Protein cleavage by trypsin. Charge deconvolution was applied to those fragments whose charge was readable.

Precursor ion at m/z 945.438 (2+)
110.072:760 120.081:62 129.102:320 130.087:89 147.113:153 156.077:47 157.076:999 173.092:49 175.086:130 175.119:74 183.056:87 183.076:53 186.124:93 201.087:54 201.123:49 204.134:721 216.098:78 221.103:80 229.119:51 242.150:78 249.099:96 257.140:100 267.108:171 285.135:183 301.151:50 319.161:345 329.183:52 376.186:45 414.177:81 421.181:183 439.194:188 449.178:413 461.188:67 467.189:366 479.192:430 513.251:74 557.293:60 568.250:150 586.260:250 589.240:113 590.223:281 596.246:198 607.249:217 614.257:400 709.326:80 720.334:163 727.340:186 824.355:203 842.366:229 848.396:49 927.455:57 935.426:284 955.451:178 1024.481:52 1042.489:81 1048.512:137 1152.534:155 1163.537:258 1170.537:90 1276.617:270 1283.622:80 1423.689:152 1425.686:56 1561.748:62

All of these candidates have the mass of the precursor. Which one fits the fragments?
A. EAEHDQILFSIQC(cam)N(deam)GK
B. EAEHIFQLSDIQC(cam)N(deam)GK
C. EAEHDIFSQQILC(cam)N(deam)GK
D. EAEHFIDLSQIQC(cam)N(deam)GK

Choice D, EAEHFIDLSQIQC(cam)N(deam)GK. Tally of matched b and y ions: 11 for A, 13 for B, 9 for C and 21 for D.

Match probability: 99%
Ion assignments: imm(H) (110.072) | y2 (204.134) | y4 (479.192) | b4-H2O (449.178) | b5 (614.257) | b4 (467.189) | y3 (319.161) | y1-H2O (129.102) | y8 (935.426) | y5-NH3 (590.223) | y11 (1276.617) | y10 (1163.537) | a5 (586.260) | b7 (842.366) | y5 (607.249) | b7-H2O (824.355) | b5-H2O (596.246) | a4 (439.194) | b6 (727.340) | int(HF) (285.135) | b8 (955.451) | int(EH) (267.108) | y6 (720.334) | b10-H2O (1152.534) | y1 (147.113) | y12 (1423.689) | y9 (1048.512) | int(HF-CO) (257.140) | int(EH-H2O) (249.099) | y2-H2O (186.124) | b10 (1170.537) | y1-NH3 (130.087) | int(EHF) (414.177) | b9 (1042.489) | b6-H2O (709.326) | b11 (1283.622) | int(QI) (242.150) | int(SQ) (216.098) | imm(F) (120.081) | a8 (927.455) | b2 (201.087) | b2-H2O (183.076) | b9-H2O (1024.481) | int(LSQ) (329.183) | int(ID) (229.119) | y3-H2O (301.151) | y7 (848.396) | int(LS) (201.123) | a2 (173.092) | int(FID) (376.186)